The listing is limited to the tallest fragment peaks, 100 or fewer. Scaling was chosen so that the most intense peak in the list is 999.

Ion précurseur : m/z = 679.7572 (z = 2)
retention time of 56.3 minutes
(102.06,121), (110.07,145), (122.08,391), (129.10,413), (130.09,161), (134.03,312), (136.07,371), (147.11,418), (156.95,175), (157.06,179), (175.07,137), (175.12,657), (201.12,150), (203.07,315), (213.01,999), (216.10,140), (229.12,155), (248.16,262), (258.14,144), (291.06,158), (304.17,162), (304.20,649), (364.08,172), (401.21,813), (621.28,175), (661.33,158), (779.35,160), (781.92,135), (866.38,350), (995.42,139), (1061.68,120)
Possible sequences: {"SDC[Carboxymethyl]ESQEC[Carboxymethyl]ITK": 0.99}
Precursor error: -1.1 ppm; Share of listed intensity explained: 30%; Bond coverage: 6 of 10; From protein: LanC-like protein 2 (LANCL2, U3FV46); Protein positions: 167-177; Protein's organism: Callithrix jacchus; Precursor neutral mass: 1357.500 Da; Order not fixed by the main ion series: S1-D2, Q6-I9
Peak labels: 102.06: imm(E); 129.10: y1-H2O; 130.09: y1-NH3; 147.11: y1; 175.07: a2; 203.07: b2; 248.16: y2; 364.08: b3; 779.35: y6; 866.38: y7; 995.42: y8

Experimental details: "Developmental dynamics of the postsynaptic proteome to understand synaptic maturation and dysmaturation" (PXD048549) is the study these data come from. Species in the dataset: Callithrix jacchus and Mus musculus. Sample details: health: normal; time: adult; extract: postsynaptic density fraction. Protease: trypsin. Run on Q Exactive HF-X, fragmented with HCD.